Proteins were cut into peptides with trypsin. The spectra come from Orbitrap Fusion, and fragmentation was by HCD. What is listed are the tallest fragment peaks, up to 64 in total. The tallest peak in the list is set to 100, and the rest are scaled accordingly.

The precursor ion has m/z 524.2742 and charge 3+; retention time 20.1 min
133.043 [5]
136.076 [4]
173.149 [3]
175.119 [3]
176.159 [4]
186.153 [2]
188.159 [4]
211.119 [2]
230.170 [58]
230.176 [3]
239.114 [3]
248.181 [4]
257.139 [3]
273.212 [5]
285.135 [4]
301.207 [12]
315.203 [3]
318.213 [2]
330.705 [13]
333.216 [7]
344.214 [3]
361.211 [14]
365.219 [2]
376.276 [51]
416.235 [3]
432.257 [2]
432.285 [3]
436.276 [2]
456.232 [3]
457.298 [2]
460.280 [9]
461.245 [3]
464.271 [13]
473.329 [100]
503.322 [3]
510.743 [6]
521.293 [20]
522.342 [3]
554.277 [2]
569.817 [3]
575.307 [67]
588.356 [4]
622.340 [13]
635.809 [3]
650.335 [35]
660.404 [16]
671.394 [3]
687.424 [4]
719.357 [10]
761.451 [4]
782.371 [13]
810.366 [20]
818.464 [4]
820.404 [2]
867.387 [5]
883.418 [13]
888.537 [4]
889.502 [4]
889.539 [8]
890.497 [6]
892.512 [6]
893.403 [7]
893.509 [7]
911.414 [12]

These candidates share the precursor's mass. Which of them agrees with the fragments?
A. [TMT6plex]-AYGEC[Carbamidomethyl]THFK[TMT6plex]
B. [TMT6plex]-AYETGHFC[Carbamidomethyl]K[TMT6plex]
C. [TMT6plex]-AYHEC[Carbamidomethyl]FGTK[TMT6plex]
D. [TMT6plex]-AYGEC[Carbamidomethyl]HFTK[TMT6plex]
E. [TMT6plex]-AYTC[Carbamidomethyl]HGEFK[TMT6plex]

A
Per candidate, the matched b and y ions number 13 for A, 5 for B, 5 for C, 10 for D and 5 for E.

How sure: high, 99%
Assigned peaks:
* 133.043 = imm C(cam)
* 136.076 = imm Y
* 230.170 = cleaved tag
* 273.212 = a(1)
* 301.207 = b(1)
* 330.705 = y(3)^2+
* 376.276 = y(1)
* 436.276 = a(2)
* 461.245 = y(5)^2+
* 464.271 = b(2)
* 521.293 = b(3)
* 554.277 = y(7)^2+
* 622.340 = a(4)
* 635.809 = y(8)^2+
* 650.335 = b(4)
* 660.404 = y(3)
* 761.451 = y(4)
* 782.371 = a(5)
* 810.366 = b(5)
* 883.418 = a(6)
* 893.403 = b(6)-H2O
* 911.414 = b(6)